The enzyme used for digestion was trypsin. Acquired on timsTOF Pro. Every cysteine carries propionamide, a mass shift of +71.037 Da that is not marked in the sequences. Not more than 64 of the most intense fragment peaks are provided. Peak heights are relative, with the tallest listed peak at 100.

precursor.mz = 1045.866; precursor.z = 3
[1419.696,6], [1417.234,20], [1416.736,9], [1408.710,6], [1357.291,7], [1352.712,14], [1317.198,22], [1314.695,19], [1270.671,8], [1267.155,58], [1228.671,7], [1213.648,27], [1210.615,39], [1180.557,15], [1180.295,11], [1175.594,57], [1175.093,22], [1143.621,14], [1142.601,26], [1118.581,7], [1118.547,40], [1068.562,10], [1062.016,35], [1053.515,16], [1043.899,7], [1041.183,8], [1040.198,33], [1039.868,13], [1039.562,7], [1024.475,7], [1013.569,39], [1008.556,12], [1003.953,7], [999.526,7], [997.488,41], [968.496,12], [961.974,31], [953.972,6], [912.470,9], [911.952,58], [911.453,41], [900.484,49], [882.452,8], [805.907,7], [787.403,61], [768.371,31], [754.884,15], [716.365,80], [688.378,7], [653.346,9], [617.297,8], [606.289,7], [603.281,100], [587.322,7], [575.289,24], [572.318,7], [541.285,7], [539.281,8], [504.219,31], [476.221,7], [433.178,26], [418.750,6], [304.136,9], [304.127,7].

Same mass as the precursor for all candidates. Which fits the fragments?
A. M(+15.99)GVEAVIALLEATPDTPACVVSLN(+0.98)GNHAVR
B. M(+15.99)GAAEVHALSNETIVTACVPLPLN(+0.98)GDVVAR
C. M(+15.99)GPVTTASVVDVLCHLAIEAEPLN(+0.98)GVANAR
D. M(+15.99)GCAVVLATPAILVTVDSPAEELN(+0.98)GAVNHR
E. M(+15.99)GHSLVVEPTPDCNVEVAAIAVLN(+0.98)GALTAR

The answer is A. Matched b and y ions: 24 for A, 0 for B, 3 for C, 2 for D and 0 for E.

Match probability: 95%
Matched peaks: 304.14 (b3) | 433.18 (b4) | 504.22 (b5) | 539.28 (b6-CH4SO) | 575.29 (a6) | 603.28 (b6) | 653.35 (y6) | 716.37 (b7) | 754.88 (y14 2+) | 768.37 (y7) | 787.40 (b8) | 900.48 (b9) | 911.45 (y17 2+) | 911.95 (y17 2+ isotope) | 961.97 (y18 2+) | 968.50 (y9) | 997.49 (y19 2+) | 1013.57 (b10) | 1039.87 (precursor-H2O 3+) | 1040.20 (precursor-NH3 3+) | 1053.52 (y20-NH3 2+) | 1062.02 (y20 2+) | 1118.55 (y21 2+) | 1142.60 (b11) | 1175.09 (y22 2+) | 1175.59 (y22 2+ isotope) | 1210.62 (y23 2+) | 1213.65 (b12) | 1267.16 (y24 2+) | 1314.70 (b13) | 1416.74 (y27 2+) | 1417.23 (y27 2+ isotope)